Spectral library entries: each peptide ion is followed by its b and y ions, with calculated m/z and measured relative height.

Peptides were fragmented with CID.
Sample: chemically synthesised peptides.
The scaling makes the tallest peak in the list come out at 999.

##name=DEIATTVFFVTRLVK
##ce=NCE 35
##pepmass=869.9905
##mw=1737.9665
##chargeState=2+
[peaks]
245.077 ... 21 = b2
246.181 ... 9 = y2
358.161 ... 147 = b3
359.265 ... 52 = y3
429.198 ... 93 = b4
505.313 ... 17 = y8(2+)
515.366 ... 92 = y4
530.246 ... 48 = b5
554.847 ... 15 = y9(2+)
605.371 ... 46 = y10(2+)
616.414 ... 226 = y5
631.293 ... 48 = b6
655.895 ... 150 = y11(2+)
690.862 ... 23 = b12(2+)
691.414 ... 215 = y12(2+)
715.482 ... 243 = y6
730.362 ... 83 = b7
747.404 ... 13 = b13(2+)
747.956 ... 316 = y13(2+)
796.938 ... 15 = b14(2+)
812.477 ... 457 = y14(2+)
862.551 ... 343 = y7
877.430 ... 23 = b8
1009.619 ... 999 = y8
1024.499 ... 40 = b9
1108.688 ... 400 = y9
1123.567 ... 29 = b10
1209.735 ... 344 = y10
1224.615 ... 9 = b11
1310.783 ... 263 = y11
1380.716 ... 112 = b12
1381.820 ... 215 = y12
1493.800 ... 182 = b13
1494.904 ... 129 = y13
1592.868 ... 273 = b14

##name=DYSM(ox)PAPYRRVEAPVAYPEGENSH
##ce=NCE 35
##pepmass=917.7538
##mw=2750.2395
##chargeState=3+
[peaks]
279.098 ... 8 = b2
357.152 ... 37 = y3
366.130 ... 23 = b3
385.159 ... 9 = y7(2+)
466.691 ... 1 = y8(2+)
486.194 ... 19 = y4
502.209 ... 15 = y9(2+)
513.165 ... 19 = b4
543.216 ... 173 = y5
549.240 ... 10 = b9(2+)
600.270 ... 18 = y11(2+)
610.218 ... 3 = b5
627.290 ... 10 = b10(2+)
635.789 ... 11 = y12(2+)
672.258 ... 35 = y6
676.824 ... 34 = b11(2+)
681.255 ... 22 = b6
700.310 ... 27 = y13(2+)
741.346 ... 286 = b12(2+)
769.311 ... 554 = y7
776.864 ... 47 = b13(2+)
778.308 ... 60 = b7
825.391 ... 114 = b14(2+)
827.895 ... 54 = y15(2+)
874.925 ... 256 = b15(2+)
905.945 ... 314 = y16(2+)
910.443 ... 35 = b16(2+)
932.374 ... 129 = y8
941.371 ... 9 = b8
987.477 ... 35 = y17(2+)
991.975 ... 999 = b17(2+)
1003.412 ... 107 = y9
1036.003 ... 49 = y18(2+)
1040.501 ... 32 = b18(2+)
1071.522 ... 13 = y19(2+)
1097.472 ... 25 = b9
1102.480 ... 24 = y10
1105.023 ... 365 = b19(2+)
1120.048 ... 311 = y20(2+)
1133.533 ... 68 = b20(2+)
1198.055 ... 297 = b21(2+)
1199.533 ... 122 = y11
1237.082 ... 112 = y22(2+)
1253.573 ... 65 = b10
1255.076 ... 313 = b22(2+)
1270.570 ... 93 = y12
1298.592 ... 712 = b23(2+)
1318.614 ... 10 = y23(2+)
1399.612 ... 7 = y13
1481.684 ... 19 = b12
1498.681 ... 5 = y14
1552.721 ... 5 = b13
1654.782 ... 2 = y15

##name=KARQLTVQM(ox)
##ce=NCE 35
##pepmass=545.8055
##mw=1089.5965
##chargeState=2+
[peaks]
166.053 ... 156 = y1
200.139 ... 19 = b2
294.112 ... 226 = y2
299.195 ... 10 = b5(2+)
349.719 ... 19 = b6(2+)
356.240 ... 82 = b3
393.180 ... 82 = y3
399.253 ... 117 = b7(2+)
463.283 ... 999 = b8(2+)
484.299 ... 69 = b4
494.228 ... 102 = y4
597.383 ... 276 = b5
607.312 ... 26 = y5
698.431 ... 117 = b6
735.371 ... 36 = y6
797.499 ... 855 = b7
891.472 ... 60 = y7
925.558 ... 422 = b8
962.509 ... 135 = y8

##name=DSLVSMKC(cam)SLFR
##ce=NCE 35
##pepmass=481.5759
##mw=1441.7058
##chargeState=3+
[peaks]
161.597 ... 1 = y2(2+)
175.119 ... 64 = y1
203.066 ... 61 = b2
218.139 ... 10 = y3(2+)
316.150 ... 136 = b3
322.187 ... 90 = y2
341.671 ... 43 = y5(2+)
381.197 ... 36 = b7(2+)
405.718 ... 30 = y6(2+)
415.219 ... 190 = b4
435.271 ... 80 = y3
461.212 ... 83 = b8(2+)
471.238 ... 107 = y7(2+)
502.251 ... 32 = b5
514.754 ... 508 = y8(2+)
522.303 ... 57 = y4
561.270 ... 36 = b10(2+)
564.289 ... 999 = y9(2+)
620.831 ... 439 = y10(2+)
634.804 ... 27 = b11(2+)
664.347 ... 49 = y11(2+)
682.334 ... 37 = y5
761.386 ... 15 = b7
810.429 ... 2 = y6
921.417 ... 2 = b8

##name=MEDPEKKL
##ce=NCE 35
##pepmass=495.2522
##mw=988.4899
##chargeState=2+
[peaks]
259.171 ... 2 = y4(2+)
260.197 ... 149 = y2
261.090 ... 410 = b2
307.697 ... 91 = y5(2+)
365.211 ... 240 = y6(2+)
365.657 ... 240 = b6(2+)
376.117 ... 703 = b3
388.292 ... 452 = y3
429.705 ... 327 = b7(2+)
429.732 ... 327 = y7(2+)
473.170 ... 34 = b4
517.334 ... 22 = y4
602.213 ... 339 = b5
614.387 ... 999 = y5
729.414 ... 665 = y6
730.308 ... 284 = b6
858.403 ... 223 = b7
858.457 ... 223 = y7

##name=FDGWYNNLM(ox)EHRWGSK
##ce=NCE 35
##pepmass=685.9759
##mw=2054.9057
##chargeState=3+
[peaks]
234.145 ... 13 = y2
239.126 ... 14 = y4(2+)
263.103 ... 96 = b2
291.166 ... 4 = y3
317.177 ... 13 = y5(2+)
320.124 ... 39 = b3
385.706 ... 25 = y6(2+)
450.228 ... 7 = y7(2+)
477.246 ... 28 = y4
506.203 ... 57 = b4
523.745 ... 32 = y8(2+)
580.287 ... 253 = y9(2+)
633.347 ... 44 = y5
637.309 ... 98 = y10(2+)
669.267 ... 147 = b5
694.330 ... 100 = y11(2+)
712.290 ... 17 = b11(2+)
770.406 ... 25 = y6
775.862 ... 957 = y12(2+)
783.310 ... 26 = b6
790.341 ... 11 = b12(2+)
868.902 ... 160 = y13(2+)
883.381 ... 45 = b13(2+)
897.353 ... 999 = b7
897.412 ... 999 = y14(2+)
899.448 ... 25 = y7
911.891 ... 11 = b14(2+)
954.926 ... 263 = y15(2+)
955.407 ... 263 = b15(2+)
1010.437 ... 6 = b8
1046.484 ... 27 = y8
1157.472 ... 1 = b9
1159.568 ... 9 = y9
1273.611 ... 2 = y10
1286.515 ... 12 = b10
1387.654 ... 2 = y11

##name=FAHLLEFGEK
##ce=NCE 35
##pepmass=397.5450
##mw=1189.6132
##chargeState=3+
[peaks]
147.113 ... 73 = y1
167.092 ... 5 = y3(2+)
178.589 ... 3 = b3(2+)
219.113 ... 18 = b2
235.132 ... 11 = b4(2+)
240.626 ... 353 = y4(2+)
276.155 ... 36 = y2
291.674 ... 201 = b5(2+)
305.148 ... 18 = y5(2+)
333.177 ... 675 = y3
356.172 ... 609 = b3
356.195 ... 609 = b6(2+)
361.690 ... 66 = y6(2+)
418.232 ... 40 = y7(2+)
429.729 ... 134 = b7(2+)
458.240 ... 21 = b8(2+)
469.256 ... 179 = b4
480.245 ... 999 = y4
486.761 ... 62 = y8(2+)
522.280 ... 601 = y9(2+)
522.761 ... 601 = b9(2+)
582.340 ... 213 = b5
609.288 ... 479 = y5
711.382 ... 257 = b6
722.372 ... 33 = y6
835.456 ... 17 = y7
858.451 ... 13 = b7
915.472 ... 11 = b8

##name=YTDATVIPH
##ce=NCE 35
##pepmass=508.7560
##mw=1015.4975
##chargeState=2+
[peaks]
156.077 ... 184 = y1
233.145 ... 7 = y4(2+)
253.130 ... 417 = y2
265.118 ... 421 = b2
319.187 ... 17 = y6(2+)
366.214 ... 449 = y3
380.145 ... 199 = b3
427.224 ... 45 = y8(2+)
451.182 ... 441 = b4
465.282 ... 454 = y4
552.230 ... 163 = b5
566.330 ... 697 = y5
637.367 ... 276 = y6
651.298 ... 183 = b6
752.394 ... 999 = y7
764.383 ... 155 = b7
853.441 ... 104 = y8
861.435 ... 117 = b8

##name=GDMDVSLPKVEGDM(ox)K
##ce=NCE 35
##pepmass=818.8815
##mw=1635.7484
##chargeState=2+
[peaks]
294.148 ... 194 = y2
304.096 ... 67 = b3
409.175 ... 13 = y3
419.123 ... 69 = b4
460.231 ... 26 = y8(2+)
466.197 ... 139 = y4
472.231 ... 16 = b9(2+)
518.192 ... 134 = b5
560.289 ... 129 = y10(2+)
586.287 ... 10 = b11(2+)
595.239 ... 83 = y5
605.224 ... 67 = b6
609.824 ... 222 = y11(2+)
667.337 ... 66 = y12(2+)
672.311 ... 60 = b13(2+)
694.308 ... 72 = y6
718.308 ... 137 = b7
732.857 ... 516 = y13(2+)
745.829 ... 32 = b14(2+)
790.371 ... 430 = y14(2+)
822.403 ... 6 = y7
919.455 ... 999 = y8
943.455 ... 12 = b9
1032.539 ... 168 = y9
1042.524 ... 90 = b10
1119.571 ... 423 = y10
1171.566 ... 160 = b11
1218.640 ... 70 = y11
1228.588 ... 6 = b12
1333.667 ... 16 = y12
1343.615 ... 501 = b13
1464.707 ... 2 = y13
1490.650 ... 44 = b14

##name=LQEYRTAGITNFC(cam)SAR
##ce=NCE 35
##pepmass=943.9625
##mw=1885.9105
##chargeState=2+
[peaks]
333.188 ... 12 = y3
371.193 ... 20 = b3
460.235 ... 2 = b8(2+)
493.219 ... 29 = y4
513.245 ... 3 = y9(2+)
516.777 ... 11 = b9(2+)
534.256 ... 8 = b4
567.301 ... 5 = b10(2+)
599.288 ... 5 = y11(2+)
624.323 ... 10 = b11(2+)
640.287 ... 57 = y5
677.338 ... 19 = y12(2+)
690.357 ... 90 = b5
697.857 ... 13 = b12(2+)
754.330 ... 66 = y6
758.870 ... 999 = y13(2+)
791.405 ... 42 = b6
821.388 ... 8 = b14(2+)
823.391 ... 39 = y14(2+)
855.378 ... 194 = y7
862.442 ... 70 = b7
887.420 ... 33 = y15(2+)
919.463 ... 66 = b8
968.462 ... 50 = y8
1025.483 ... 240 = y9
1032.547 ... 126 = b9
1096.520 ... 211 = y10
1133.595 ... 60 = b10
1197.568 ... 328 = y11
1247.638 ... 85 = b11
1353.669 ... 1 = y12
1394.706 ... 68 = b12
1554.737 ... 32 = b13
1641.769 ... 21 = b14
1645.775 ... 1 = y14
1712.806 ... 83 = b15

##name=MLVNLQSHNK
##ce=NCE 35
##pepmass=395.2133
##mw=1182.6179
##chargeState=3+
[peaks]
131.081 ... 4 = y2(2+)
147.113 ... 19 = y1
243.127 ... 17 = y4(2+)
245.132 ... 173 = b2
261.156 ... 35 = y2
307.156 ... 11 = y5(2+)
344.200 ... 26 = b3
363.698 ... 39 = y6(2+)
398.215 ... 1 = y3
420.720 ... 98 = y7(2+)
458.243 ... 26 = b4
462.242 ... 34 = b8(2+)
470.254 ... 999 = y8(2+)
485.247 ... 67 = y4
519.263 ... 15 = b9(2+)
526.796 ... 635 = y9(2+)
571.327 ... 14 = b5
613.305 ... 10 = y5
699.386 ... 1 = b6
726.389 ... 4 = y6
840.432 ... 2 = y7
923.477 ... 1 = b8